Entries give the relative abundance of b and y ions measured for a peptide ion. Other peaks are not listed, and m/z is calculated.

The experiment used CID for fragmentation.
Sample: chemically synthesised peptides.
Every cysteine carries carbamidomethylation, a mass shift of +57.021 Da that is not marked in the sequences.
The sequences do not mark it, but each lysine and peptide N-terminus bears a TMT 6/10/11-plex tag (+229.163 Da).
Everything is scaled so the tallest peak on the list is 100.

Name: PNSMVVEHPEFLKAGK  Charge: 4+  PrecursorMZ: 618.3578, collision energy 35
* 674.424 = 100 [y(8)^2]
* 675.340 = 22 [b(10)^2]
* 986.518 = 21 [b(7)]
* 562.292 = 16 [b(8)^2]
* 656.366 = 14 [b(13)^3]
* 561.376 = 11 [y(6)^2]
* 758.407 = 10 [b(5)]
* 857.475 = 8 [b(6)]
* 625.897 = 7 [y(7)^2]
* 742.953 = 7 [y(9)^2]
* 495.638 = 6 [y(9)^3]
* 449.952 = 5 [y(8)^3]
* 504.334 = 5 [y(3)]
* 659.338 = 5 [b(4)]
* 431.300 = 4 [y(4)^2]
* 433.297 = 4 [y(2)]
* 604.698 = 4 [y(12)^3]
* 807.474 = 4 [y(10)^2]
* 376.276 = 3 [y(1)]
* 487.842 = 3 [y(5)^2]
* 571.675 = 3 [y(11)^3]
* 1123.577 = 3 [b(8)]
* 528.298 = 2 [b(3)]
* 748.874 = 2 [b(11)^2]
* 857.009 = 2 [y(11)^2]
* 374.586 = 1 [y(6)^3]
* 538.652 = 1 [y(10)^3]
* 680.045 = 1 [b(14)^3]
* 699.052 = 1 [b(15)^3]
* 906.543 = 1 [y(12)^2]

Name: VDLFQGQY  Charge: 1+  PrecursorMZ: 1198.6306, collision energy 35
* 1017.557 = 100 [b(7)]
* 832.477 = 79 [b(5)]
* 444.266 = 57 [b(2)]
* 704.418 = 53 [b(4)]
* 557.350 = 37 [b(3)]
* 889.498 = 37 [b(6)]
* 642.288 = 1 [y(5)]
* 870.399 = 1 [y(7)]

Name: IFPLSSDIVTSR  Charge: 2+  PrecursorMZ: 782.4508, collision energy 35
* 1074.579 = 100 [y(10)]
* 575.351 = 84 [y(5)]
* 989.551 = 72 [b(7)]
* 1221.647 = 66 [y(11)]
* 490.323 = 49 [b(2)]
* 343.254 = 47 [b(1)]
* 462.267 = 14 [y(4)]
* 700.460 = 12 [b(4)]
* 864.442 = 12 [y(8)]
* 1201.703 = 11 [b(9)]
* 1102.635 = 10 [b(8)]
* 977.526 = 7 [y(9)]
* 611.327 = 3 [y(11)^2]
* 690.378 = 3 [y(6)]
* 1389.783 = 3 [b(11)]
* 363.199 = 2 [y(3)]
* 489.267 = 2 [y(9)^2]
* 587.375 = 2 [b(3)]
* 787.492 = 2 [b(5)]
* 874.524 = 2 [b(6)]
* 1302.751 = 2 [b(10)]
* 537.793 = 1 [y(10)^2]

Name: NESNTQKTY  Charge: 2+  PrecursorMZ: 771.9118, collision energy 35
* 681.375 = 100 [b(8)^2]
* 630.851 = 95 [b(7)^2]
* 1070.568 = 55 [y(7)]
* 473.256 = 40 [b(2)]
* 640.387 = 25 [y(3)]
* 674.331 = 25 [b(4)]
* 344.213 = 20 [b(1)]
* 869.493 = 20 [y(5)]
* 903.437 = 20 [b(6)]
* 1199.611 = 20 [y(8)]
* 983.536 = 15 [y(6)]
* 560.288 = 10 [b(3)]

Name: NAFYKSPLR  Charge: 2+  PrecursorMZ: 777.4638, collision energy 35
* 690.408 = 100 [b(8)^2]
* 992.609 = 61 [y(6)]
* 1139.677 = 50 [y(7)]
* 1210.715 = 48 [y(8)]
* 1379.809 = 45 [b(8)]
* 562.319 = 44 [b(3)]
* 415.250 = 41 [b(2)]
* 344.213 = 38 [b(1)]
* 585.340 = 38 [b(6)^2]
* 829.546 = 35 [y(5)]
* 1082.640 = 29 [b(5)]
* 605.861 = 26 [y(8)^2]
* 472.288 = 23 [y(4)]
* 1169.672 = 22 [b(6)]
* 725.382 = 21 [b(4)]
* 541.824 = 17 [b(5)^2]
* 385.256 = 14 [y(3)]
* 633.866 = 10 [b(7)^2]
* 496.808 = 9 [y(6)^2]
* 570.342 = 9 [y(7)^2]
* 1266.725 = 1 [b(7)]

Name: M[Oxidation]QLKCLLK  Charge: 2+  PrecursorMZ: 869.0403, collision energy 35
* 1361.805 = 100 [b(7)]
* 376.276 = 98 [y(1)]
* 762.474 = 91 [y(4)]
* 680.941 = 66 [y(7)^2]
* 489.360 = 38 [y(2)]
* 377.206 = 28 [b(1)]
* 1360.875 = 28 [y(7)]
* 602.444 = 24 [y(3)]
* 1119.732 = 24 [y(5)]
* 624.864 = 19 [b(6)^2]
* 560.370 = 18 [y(5)^2]
* 1248.721 = 17 [b(6)]
* 681.406 = 15 [b(7)^2]
* 1232.817 = 15 [y(6)]
* 618.348 = 14 [b(3)]
* 505.264 = 10 [b(2)]
* 975.606 = 10 [b(4)]
* 1135.637 = 5 [b(5)]

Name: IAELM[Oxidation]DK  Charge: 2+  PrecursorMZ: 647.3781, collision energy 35
* 376.276 = 100 [y(1)]
* 918.480 = 83 [b(6)]
* 638.338 = 50 [y(3)]
* 343.254 = 33 [b(1)]
* 543.334 = 33 [b(3)]
* 951.502 = 33 [y(6)]
* 751.422 = 17 [y(4)]

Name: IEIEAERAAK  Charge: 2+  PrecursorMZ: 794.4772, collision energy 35
* 785.461 = 100 [b(5)]
* 472.297 = 90 [b(2)]
* 714.424 = 90 [b(4)]
* 874.531 = 89 [y(6)]
* 674.451 = 86 [y(4)]
* 914.503 = 70 [b(6)]
* 1245.700 = 64 [y(9)]
* 1116.657 = 63 [y(8)]
* 558.832 = 59 [y(8)^2]
* 518.350 = 42 [y(3)]
* 1003.573 = 42 [y(7)]
* 343.254 = 37 [b(1)]
* 585.381 = 35 [b(3)]
* 376.276 = 33 [y(1)]
* 1070.604 = 25 [b(7)]
* 437.769 = 23 [y(6)^2]
* 447.313 = 23 [y(2)]
* 1212.679 = 20 [b(9)]
* 535.806 = 16 [b(7)^2]
* 606.843 = 14 [b(9)^2]
* 571.324 = 10 [b(8)^2]
* 623.354 = 10 [y(9)^2]
* 803.494 = 10 [y(5)]
* 1141.641 = 7 [b(8)]
* 502.290 = 5 [y(7)^2]

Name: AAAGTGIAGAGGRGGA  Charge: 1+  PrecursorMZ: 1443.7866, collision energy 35
* 771.456 = 100 [b(7)]
* 842.493 = 89 [b(8)]
* 658.372 = 87 [b(6)]
* 1240.696 = 73 [b(13)]
* 899.515 = 62 [b(9)]
* 970.552 = 60 [b(10)]
* 1027.573 = 31 [b(11)]
* 1354.739 = 30 [b(15)]
* 601.351 = 29 [b(5)]
* 843.443 = 28 [y(11)]
* 1084.595 = 23 [b(12)]
* 1072.549 = 21 [y(14)]
* 1001.512 = 20 [y(13)]
* 1143.587 = 16 [y(15)]
* 500.303 = 15 [b(4)]
* 443.282 = 13 [b(3)]
* 1297.717 = 12 [b(14)]
* 602.300 = 11 [y(8)]
* 673.338 = 10 [y(9)]
* 944.491 = 10 [y(12)]
* 786.422 = 7 [y(10)]
* 545.279 = 4 [y(7)]
* 474.242 = 3 [y(6)]

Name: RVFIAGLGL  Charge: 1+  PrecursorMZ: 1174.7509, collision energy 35
* 1043.656 = 100 [b(8)]
* 986.635 = 31 [b(7)]
* 816.529 = 29 [b(5)]
* 873.551 = 26 [b(6)]
* 745.492 = 22 [b(4)]
* 386.271 = 17 [b(1)]
* 632.408 = 14 [b(3)]
* 485.340 = 6 [b(2)]
* 789.487 = 3 [y(8)]

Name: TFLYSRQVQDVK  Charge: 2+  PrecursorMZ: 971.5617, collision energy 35
* 1467.779 = 100 [b(10)]
* 475.344 = 70 [y(2)]
* 734.393 = 39 [b(10)^2]
* 376.276 = 16 [y(1)]
* 1566.848 = 14 [b(11)]
* 1352.752 = 9 [b(9)]
* 718.430 = 8 [y(4)]
* 1188.690 = 7 [y(8)]
* 1351.753 = 7 [y(9)]
* 591.370 = 6 [b(3)]
* 1224.694 = 6 [b(8)]
* 478.286 = 5 [b(2)]
* 590.371 = 5 [y(3)]
* 754.434 = 5 [b(4)]
* 945.557 = 5 [y(6)]
* 997.567 = 5 [b(6)]
* 783.927 = 4 [b(11)^2]
* 1464.837 = 4 [y(10)]
* 331.218 = 3 [b(1)]
* 817.498 = 3 [y(5)]
* 841.466 = 3 [b(5)]
* 1611.906 = 3 [y(11)]
* 676.880 = 2 [b(9)^2]
* 732.922 = 2 [y(10)^2]
* 806.456 = 2 [y(11)^2]
* 563.316 = 1 [b(7)^2]
* 612.851 = 1 [b(8)^2]
* 1101.658 = 1 [y(7)]
* 1125.625 = 1 [b(7)]

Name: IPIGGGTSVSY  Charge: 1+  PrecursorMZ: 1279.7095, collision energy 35
* 937.463 = 100 [y(10)]
* 1098.636 = 44 [b(10)]
* 1011.604 = 43 [b(9)]
* 912.535 = 24 [b(8)]
* 553.391 = 10 [b(3)]
* 825.503 = 9 [b(7)]
* 727.326 = 6 [y(8)]
* 610.413 = 5 [b(4)]
* 667.434 = 4 [b(5)]
* 724.456 = 4 [b(6)]
* 670.304 = 2 [y(7)]
* 440.307 = 1 [b(2)]
* 455.214 = 1 [y(4)]
* 840.410 = 1 [y(9)]